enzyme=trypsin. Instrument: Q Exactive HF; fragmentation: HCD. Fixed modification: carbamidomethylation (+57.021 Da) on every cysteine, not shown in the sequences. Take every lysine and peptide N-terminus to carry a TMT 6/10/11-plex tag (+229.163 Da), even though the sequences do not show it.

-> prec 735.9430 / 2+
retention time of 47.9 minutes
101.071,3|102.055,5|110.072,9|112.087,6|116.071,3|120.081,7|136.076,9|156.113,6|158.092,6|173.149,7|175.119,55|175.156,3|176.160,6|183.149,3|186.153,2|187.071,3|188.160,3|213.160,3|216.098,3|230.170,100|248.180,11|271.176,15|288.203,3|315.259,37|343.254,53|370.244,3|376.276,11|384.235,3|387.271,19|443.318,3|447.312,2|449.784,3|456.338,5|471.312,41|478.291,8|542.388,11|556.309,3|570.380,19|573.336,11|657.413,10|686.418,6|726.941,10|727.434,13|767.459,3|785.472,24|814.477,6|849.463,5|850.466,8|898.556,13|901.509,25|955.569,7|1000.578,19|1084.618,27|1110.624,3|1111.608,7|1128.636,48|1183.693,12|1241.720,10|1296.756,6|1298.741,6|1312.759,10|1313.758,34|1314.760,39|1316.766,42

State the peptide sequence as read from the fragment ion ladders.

The uncharged mass of the precursor at m/z 735.9430 (2+) is 1469.871 Da.

y ladder, starting at 19.018 for water plus a proton, read from the C-terminus:
y1 175.119: +156.101 = R
y2 288.203: +113.084 = L/I
y3 387.271: +99.068 = V
y 573.336: +186.065 = a gap that fits W, or A + D, or E + G (order open)
y 686.418: +113.082 = L/I
y 814.477: +128.059 = Q
y 901.509: +87.032 = S
y 1000.578: +99.069 = V
y 1128.636: +128.058 = Q
From the final y ion to the whole peptide (MH+): 342.24 = L/I with the terminal +229.16

b ions, from the N-terminus, starting at a proton (1.007):
b1 343.254: +342.247 = L/I with the terminal +229.16
b2 471.312: +128.058 = Q
b3 570.380: +99.068 = V
b4 657.413: +87.033 = S
b5 785.472: +128.059 = Q
b6 898.556: +113.084 = L/I
b7 955.569: +57.013 = G
b8 1084.618: +129.049 = E
b9 1183.693: +99.075 = V
Final b -> MH+ less water: 269.18 = a gap that fits L/I + R (order open)

Matched peptide: IQVSQIGEVLR. Calculated mass: 1469.877 Da. The mass differences alone cannot distinguish L from I.

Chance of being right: 0.99
Annotation: 175.119 -> y_1, 288.203 -> y_2, 387.271 -> y_3, 573.336 -> y_5, 686.418 -> y_6, 814.477 -> y_7, 901.509 -> y_8, 1000.578 -> y_9, 1128.636 -> y_10, 343.254 -> b_1, 471.312 -> b_2, 570.380 -> b_3, 657.413 -> b_4, 785.472 -> b_5, 898.556 -> b_6, 955.569 -> b_7, 1084.618 -> b_8, 1183.693 -> b_9, 158.092 -> y_1-NH3, 271.176 -> y_2-NH3, 370.244 -> y_3-NH3, 556.309 -> y_5-NH3, 1110.624 -> y_10-H2O, 1111.608 -> y_10-NH3, 767.459 -> b_5-H2O, 315.259 -> a_1, 443.318 -> a_2, 542.388 -> a_3, 726.941 -> precursor-H2O 2+, 727.434 -> precursor-NH3 2+, 187.071 -> internal GE, 213.160 -> internal VL, 216.098 -> internal SQ, 101.071 -> imm. Q, 102.055 -> imm. E, 112.087 -> imm. R-NH3, 230.170 -> tag ion